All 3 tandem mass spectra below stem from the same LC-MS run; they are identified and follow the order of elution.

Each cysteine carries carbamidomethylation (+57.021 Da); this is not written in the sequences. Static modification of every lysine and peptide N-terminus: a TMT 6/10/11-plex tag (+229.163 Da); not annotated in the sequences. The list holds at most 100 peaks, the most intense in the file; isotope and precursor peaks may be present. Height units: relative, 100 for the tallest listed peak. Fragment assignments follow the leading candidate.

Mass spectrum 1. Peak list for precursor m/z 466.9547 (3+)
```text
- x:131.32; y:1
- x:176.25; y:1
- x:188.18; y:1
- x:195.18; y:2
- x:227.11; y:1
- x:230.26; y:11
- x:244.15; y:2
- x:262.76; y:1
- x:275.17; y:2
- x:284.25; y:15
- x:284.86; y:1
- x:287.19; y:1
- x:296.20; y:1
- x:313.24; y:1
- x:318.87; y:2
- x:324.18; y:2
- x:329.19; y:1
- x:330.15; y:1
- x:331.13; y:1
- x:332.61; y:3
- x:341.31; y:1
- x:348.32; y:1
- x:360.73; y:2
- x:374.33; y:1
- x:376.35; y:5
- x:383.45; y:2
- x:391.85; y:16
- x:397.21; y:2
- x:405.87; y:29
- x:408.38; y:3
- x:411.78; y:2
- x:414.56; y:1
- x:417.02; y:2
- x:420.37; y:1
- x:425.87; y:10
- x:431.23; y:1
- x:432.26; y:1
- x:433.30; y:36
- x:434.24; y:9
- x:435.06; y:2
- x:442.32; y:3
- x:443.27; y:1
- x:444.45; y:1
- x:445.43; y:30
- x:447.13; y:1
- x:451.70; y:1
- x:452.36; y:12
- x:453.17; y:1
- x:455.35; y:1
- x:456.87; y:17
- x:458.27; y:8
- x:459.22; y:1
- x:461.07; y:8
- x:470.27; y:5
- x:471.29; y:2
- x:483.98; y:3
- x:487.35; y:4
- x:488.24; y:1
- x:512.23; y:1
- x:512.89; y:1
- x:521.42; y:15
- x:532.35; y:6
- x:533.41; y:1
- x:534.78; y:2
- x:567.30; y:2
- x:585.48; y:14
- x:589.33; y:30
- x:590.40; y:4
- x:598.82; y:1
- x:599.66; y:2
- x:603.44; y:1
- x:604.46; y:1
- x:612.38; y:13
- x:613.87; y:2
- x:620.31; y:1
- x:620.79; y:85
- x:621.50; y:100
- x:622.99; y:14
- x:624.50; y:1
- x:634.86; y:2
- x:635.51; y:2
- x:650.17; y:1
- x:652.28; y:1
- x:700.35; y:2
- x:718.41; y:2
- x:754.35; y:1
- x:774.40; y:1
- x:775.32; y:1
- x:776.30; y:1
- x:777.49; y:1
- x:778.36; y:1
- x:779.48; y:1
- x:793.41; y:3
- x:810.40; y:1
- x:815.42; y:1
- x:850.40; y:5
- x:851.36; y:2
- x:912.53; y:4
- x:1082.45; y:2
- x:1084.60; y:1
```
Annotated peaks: 376.35 -> y1; 433.30 -> y2; 532.35 -> y3; 589.33 -> y4; 718.41 -> y5; 408.38 -> y6^2; 912.53 -> y7; 456.87 -> y7^2; 534.78 -> y8^2; 487.35 -> b2; 244.15 -> b2^2; 405.87 -> b5^2; 483.98 -> b7^2; 470.27 -> b2-NH3; 567.30 -> b3-NH3; 793.41 -> b5-NH3; 461.07 -> prec-H2O^3; 471.29 -> b2-NH3 iso1; 488.24 -> b2 iso1; 533.41 -> y3 iso1; 590.40 -> y4 iso1
Rank 1: TRPPEGVGK [99%]
Chemical formula: C56[13C]8H109N15[15N]2O17
Backbone bonds with an ion: 8 of 8

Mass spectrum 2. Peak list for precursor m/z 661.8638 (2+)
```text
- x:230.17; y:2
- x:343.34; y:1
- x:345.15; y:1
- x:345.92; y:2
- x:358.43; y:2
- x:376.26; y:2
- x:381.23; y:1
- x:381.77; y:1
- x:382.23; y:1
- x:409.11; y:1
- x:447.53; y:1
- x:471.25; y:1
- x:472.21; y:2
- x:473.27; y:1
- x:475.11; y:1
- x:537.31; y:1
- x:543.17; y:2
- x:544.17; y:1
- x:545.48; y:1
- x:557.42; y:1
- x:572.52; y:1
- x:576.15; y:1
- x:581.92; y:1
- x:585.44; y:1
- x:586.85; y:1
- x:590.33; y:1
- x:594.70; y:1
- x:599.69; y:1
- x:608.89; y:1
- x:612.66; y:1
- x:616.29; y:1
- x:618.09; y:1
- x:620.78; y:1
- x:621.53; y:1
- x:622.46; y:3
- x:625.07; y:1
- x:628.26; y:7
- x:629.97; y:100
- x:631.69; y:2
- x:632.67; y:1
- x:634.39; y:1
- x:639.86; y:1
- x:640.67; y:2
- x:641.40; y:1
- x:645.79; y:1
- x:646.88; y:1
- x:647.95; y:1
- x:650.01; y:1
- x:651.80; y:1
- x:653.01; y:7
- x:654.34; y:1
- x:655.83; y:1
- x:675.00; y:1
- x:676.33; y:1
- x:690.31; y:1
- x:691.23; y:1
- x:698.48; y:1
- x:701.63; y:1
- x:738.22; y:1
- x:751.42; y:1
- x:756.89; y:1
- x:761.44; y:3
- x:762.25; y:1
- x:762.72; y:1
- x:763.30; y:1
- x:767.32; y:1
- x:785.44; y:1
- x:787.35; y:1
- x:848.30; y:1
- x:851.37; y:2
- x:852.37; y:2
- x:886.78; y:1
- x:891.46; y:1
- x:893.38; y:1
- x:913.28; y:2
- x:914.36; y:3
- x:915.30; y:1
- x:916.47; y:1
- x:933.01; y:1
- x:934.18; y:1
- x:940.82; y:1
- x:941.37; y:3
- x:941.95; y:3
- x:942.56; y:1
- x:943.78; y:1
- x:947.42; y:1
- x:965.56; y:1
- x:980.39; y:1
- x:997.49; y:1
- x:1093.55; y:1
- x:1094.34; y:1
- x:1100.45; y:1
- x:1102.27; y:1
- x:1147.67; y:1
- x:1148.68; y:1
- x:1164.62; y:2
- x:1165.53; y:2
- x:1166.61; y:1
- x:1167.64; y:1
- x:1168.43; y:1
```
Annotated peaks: 472.21 -> b2; 914.36 -> b6; 653.01 -> prec-H2O^2; 473.27 -> b2 iso1; 915.30 -> b6 iso1
Rank 1: LELLSEM(ox)SR [85%]
Chemical formula: C53[13C]4H100N13[15N]O19S
Backbone bonds with an ion: 2 of 8

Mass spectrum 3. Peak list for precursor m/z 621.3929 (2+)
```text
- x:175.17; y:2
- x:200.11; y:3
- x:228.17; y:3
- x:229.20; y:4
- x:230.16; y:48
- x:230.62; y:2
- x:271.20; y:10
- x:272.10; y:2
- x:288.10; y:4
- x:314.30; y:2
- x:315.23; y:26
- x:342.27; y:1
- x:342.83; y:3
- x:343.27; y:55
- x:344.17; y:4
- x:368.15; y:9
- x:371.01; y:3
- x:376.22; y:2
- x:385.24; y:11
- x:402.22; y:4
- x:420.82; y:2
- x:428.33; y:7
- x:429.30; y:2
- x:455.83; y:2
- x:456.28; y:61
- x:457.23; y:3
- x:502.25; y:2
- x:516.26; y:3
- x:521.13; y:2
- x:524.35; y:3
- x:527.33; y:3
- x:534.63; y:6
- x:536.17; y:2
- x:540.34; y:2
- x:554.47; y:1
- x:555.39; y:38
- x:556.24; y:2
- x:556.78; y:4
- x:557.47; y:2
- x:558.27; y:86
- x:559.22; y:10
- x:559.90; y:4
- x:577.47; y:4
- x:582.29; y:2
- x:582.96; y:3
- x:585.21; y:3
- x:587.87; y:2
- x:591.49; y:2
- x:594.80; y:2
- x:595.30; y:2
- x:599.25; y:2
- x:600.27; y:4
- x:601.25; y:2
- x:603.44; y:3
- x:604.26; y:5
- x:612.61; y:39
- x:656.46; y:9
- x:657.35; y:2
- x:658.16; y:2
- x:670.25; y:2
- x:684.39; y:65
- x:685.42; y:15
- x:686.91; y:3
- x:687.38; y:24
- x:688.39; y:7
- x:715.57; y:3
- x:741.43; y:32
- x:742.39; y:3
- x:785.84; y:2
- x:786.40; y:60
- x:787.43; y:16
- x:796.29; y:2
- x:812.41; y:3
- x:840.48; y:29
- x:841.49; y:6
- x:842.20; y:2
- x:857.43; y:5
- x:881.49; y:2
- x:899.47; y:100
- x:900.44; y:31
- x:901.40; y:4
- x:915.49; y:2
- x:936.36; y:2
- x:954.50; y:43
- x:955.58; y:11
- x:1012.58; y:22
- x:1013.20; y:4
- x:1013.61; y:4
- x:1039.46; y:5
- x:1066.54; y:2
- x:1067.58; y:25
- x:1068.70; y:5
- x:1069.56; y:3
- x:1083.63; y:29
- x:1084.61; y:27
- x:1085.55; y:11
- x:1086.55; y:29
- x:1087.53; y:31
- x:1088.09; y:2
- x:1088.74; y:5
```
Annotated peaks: 175.17 -> y1; 288.10 -> y2; 402.22 -> y3; 558.27 -> y5; 687.38 -> y6; 786.40 -> y7; 899.47 -> y8; 343.27 -> b1; 456.28 -> b2; 555.39 -> b3; 684.39 -> b4; 741.43 -> b5; 840.48 -> b6; 954.50 -> b7; 1067.58 -> b8; 670.25 -> y6-NH3; 315.23 -> a1; 428.33 -> a2; 527.33 -> a3; 612.61 -> prec-H2O^2; 457.23 -> b2 iso1; 556.24 -> b3 iso1; 559.22 -> y5 iso1; 685.42 -> b4 iso1; 688.39 -> y6 iso1; 742.39 -> b5 iso1; 787.43 -> y7 iso1; 841.49 -> b6 iso1; 900.44 -> y8 iso1; 955.58 -> b7 iso1; 1068.70 -> b8 iso1
Rank 1: LIVEGVNLR [98%]
Chemical formula: C53[13C]4H101N14[15N]O15
Backbone bonds with an ion: 8 of 8

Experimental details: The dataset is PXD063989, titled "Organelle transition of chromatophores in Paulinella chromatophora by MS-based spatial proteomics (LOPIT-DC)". The specimen is from Paulinella chromatophora. Recorded for this sample: material: cells; channels: 10 differential centrifugation fractions plus whole cell lysate. Enzymatic digestion was performed using trypsin. MS instrument: Orbitrap Fusion Lumos | fragmentation: CID. Expect fragment mass errors of up to 0.5 m/z.